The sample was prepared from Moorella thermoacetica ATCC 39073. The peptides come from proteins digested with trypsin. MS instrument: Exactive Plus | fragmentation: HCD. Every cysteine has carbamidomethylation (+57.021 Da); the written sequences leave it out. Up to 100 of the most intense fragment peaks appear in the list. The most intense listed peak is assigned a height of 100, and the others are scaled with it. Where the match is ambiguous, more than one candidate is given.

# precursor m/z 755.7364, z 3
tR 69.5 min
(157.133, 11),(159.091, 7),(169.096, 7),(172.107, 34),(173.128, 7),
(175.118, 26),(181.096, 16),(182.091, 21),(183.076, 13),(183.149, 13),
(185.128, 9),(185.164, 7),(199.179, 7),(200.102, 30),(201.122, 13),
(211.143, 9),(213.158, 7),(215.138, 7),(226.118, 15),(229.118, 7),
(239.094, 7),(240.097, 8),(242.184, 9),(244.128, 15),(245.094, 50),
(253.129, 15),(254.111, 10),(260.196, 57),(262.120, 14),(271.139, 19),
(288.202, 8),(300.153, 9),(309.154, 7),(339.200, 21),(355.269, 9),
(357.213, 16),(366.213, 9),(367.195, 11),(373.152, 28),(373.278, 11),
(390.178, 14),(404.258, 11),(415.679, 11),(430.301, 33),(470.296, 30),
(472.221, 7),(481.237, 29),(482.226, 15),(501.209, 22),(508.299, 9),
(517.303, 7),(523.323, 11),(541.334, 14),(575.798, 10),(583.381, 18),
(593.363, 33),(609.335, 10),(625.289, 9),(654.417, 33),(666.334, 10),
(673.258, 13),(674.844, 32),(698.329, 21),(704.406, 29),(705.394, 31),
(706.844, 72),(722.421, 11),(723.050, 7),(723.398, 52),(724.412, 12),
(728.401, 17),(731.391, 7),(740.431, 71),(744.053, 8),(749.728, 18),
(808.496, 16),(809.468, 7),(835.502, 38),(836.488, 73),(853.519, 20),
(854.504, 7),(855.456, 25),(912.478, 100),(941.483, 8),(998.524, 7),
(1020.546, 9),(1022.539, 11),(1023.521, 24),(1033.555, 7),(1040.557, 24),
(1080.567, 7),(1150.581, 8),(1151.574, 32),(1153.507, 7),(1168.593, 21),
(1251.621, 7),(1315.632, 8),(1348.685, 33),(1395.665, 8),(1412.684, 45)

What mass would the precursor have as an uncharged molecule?
2264.187 Da; that is (m/z − 1.00728) times 3.

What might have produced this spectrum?
QAALDKLLPM(ox)QQGDFYGILK, 99%

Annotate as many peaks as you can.
157.13 int. AL-CO; 172.11 a2; 182.09 b2-H2O; 183.08 b2-NH3; 183.15 int. LP-CO; 185.13 int. AL; 200.10 b2; 201.12 int. LD-CO; 211.14 int. LP; 229.12 int. LD; 242.18 y2-H2O; 244.13 int. DK; 245.09 int. PM(ox); 253.13 b3-H2O; 254.11 b3-NH3; 260.20 y2; 271.14 b3; 300.15 int. ALD; 355.27 y3-H2O; 357.21 int. LDK; 366.21 b4-H2O; 367.20 b4-NH3; 373.15 int. PM(ox)Q; 373.28 y3; 430.30 y4; 470.30 int. LDKL; 481.24 b5-H2O; 482.23 b5-NH3; 501.21 int. PM(ox)QQ; 575.80 y10-H2O++; 593.36 y5; 609.34 b6-H2O; 673.26 int. PM(ox)QQGD; 674.84 y12-CH4SO++; 698.33 y12-NH3++; 706.84 y12++; 722.42 b7-H2O; 723.40 b7-NH3; 740.43 b7; 749.73 prec-H2O+++; 835.50 b8-H2O; 836.49 b8-NH3; 853.52 b8; 855.46 y7; 912.48 y8; 941.48 y16++; 1033.56 y18++; 1080.57 b10-NH3; 1150.58 y10-H2O; 1151.57 y10-NH3; 1168.59 y10; 1315.63 y11; 1348.69 y12-CH4SO; 1395.67 y12-NH3; 1412.68 y12

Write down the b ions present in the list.
b2, b3, b7 and b8.

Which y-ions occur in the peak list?
y2, y3, y4, y5, y7, y8, y10, y11, y12, y16 and y18.